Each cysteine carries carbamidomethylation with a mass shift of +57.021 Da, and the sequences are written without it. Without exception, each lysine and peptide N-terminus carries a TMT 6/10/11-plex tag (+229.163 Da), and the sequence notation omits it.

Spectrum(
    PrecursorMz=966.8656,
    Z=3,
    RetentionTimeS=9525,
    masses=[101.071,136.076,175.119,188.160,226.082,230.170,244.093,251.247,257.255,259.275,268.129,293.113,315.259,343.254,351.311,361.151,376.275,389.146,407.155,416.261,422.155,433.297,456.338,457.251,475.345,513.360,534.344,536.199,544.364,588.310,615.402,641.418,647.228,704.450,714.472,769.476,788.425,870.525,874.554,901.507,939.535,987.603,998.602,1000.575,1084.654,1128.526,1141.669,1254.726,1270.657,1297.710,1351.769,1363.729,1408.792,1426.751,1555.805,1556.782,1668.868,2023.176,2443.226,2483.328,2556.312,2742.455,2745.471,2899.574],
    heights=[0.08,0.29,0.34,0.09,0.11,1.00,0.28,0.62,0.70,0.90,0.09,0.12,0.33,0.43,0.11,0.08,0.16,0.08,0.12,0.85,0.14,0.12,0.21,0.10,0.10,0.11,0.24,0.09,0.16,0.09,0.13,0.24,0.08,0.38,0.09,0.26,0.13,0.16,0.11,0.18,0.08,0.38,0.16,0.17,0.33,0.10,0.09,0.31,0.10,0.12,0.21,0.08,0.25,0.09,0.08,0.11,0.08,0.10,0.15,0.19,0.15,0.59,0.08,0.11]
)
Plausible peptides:
1. ILGQQTQTNLEETGRVLSIGDGIAR	99%
Modified residues: only the fixed ones
Calculated monoisotopic mass: 2897.5773 Da
Precursor error: -0.8 ppm
Organism: Mytilus galloprovincialis
Precursor neutral mass: 2897.575 Da
Fragment assignments: Q immonium = 101.071 | y1 = 175.119 | intact tag = 230.170 | a1 = 315.259 | b1 = 343.254 | y4 = 416.261 | b2 = 456.338 | b3 = 513.360 | y6 = 588.310 | b4 = 641.418 | b5 = 769.476 | y8 = 788.425 | b6 = 870.525 | y9 = 901.507 | y10 = 1000.575 | y13-NH3 = 1297.710 | y14-NH3 = 1426.751 | y15-NH3 = 1555.805 | b13-NH3 = 1668.868 | b21 = 2483.328

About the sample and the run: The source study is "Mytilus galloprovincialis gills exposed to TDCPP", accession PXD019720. Organism of origin: Mytilus galloprovincialis. Sample details: run type: fraction series; material: gills; mixed conditions: control, solvent control (acetone) and TDCPP 10 µg/L at 7 and 28 days; extract: high pH reversed-phase peptide fraction; fraction: fraction 5. Proteins were digested with trypsin. Analysis was carried out on LTQ Orbitrap Elite.